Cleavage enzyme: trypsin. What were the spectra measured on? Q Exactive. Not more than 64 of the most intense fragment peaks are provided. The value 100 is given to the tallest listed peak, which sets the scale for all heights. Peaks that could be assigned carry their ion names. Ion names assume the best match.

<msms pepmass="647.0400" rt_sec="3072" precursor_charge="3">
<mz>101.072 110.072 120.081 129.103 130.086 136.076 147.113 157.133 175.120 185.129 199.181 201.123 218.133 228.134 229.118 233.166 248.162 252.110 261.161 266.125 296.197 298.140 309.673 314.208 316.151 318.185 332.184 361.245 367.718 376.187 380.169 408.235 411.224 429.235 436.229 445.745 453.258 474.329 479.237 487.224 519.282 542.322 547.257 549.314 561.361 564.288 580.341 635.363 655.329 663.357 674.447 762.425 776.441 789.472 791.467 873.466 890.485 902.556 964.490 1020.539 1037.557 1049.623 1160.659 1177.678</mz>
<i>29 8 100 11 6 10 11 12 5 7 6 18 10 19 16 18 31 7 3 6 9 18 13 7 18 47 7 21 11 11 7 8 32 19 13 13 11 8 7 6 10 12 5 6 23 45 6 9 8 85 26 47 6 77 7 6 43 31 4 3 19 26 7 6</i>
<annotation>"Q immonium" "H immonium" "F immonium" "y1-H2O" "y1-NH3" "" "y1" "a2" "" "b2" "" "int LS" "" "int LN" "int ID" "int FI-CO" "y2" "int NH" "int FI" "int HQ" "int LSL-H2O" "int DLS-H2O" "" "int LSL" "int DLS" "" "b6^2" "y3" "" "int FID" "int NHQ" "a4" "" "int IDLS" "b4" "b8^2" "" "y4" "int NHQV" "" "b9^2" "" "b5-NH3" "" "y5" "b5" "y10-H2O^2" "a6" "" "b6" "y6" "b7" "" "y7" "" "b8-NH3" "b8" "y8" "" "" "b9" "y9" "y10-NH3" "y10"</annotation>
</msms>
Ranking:
- ALNHQVVQFIDLSLITK, probability 0.99
Monoisotopic mass: 1938.0938 Da | Explained intensity: 83% | Bonds covered: 14 of 16 | Residues whose order the peaks leave open: A1-L2, N3-H4